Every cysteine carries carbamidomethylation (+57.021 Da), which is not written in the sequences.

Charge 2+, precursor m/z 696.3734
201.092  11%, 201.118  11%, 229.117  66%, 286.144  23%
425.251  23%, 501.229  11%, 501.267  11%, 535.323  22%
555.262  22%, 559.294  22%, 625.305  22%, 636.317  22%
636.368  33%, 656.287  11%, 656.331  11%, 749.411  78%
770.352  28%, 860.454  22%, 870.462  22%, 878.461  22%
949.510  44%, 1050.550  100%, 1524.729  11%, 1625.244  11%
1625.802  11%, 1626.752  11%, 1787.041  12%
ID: DLLTAELGDIFGK
ID confidence: fairly high
Modifications: none | Molecular formula: C63H102N14O21 | Calculated monoisotopic mass: 1390.7344 Da | Precursor mass error: -1.5 ppm | Intensity explained: 48% | Cleavages seen: 5 of 12 | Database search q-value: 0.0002 | Order taken from the database: D1-L2, L7-K13
Peak identities: 229.117 is b2; 749.411 is y7; 860.454 is y8-H2O; 878.461 is y8; 949.510 is y9; 1050.550 is y10

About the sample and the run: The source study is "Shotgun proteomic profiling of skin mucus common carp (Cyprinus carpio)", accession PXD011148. This sample is of Cyprinus carpio origin. Experimental condition: material: skin mucus; treatment: non-exposed control; group: non-exposed control. Protease used: trypsin. Acquisition was done on TripleTOF 5600.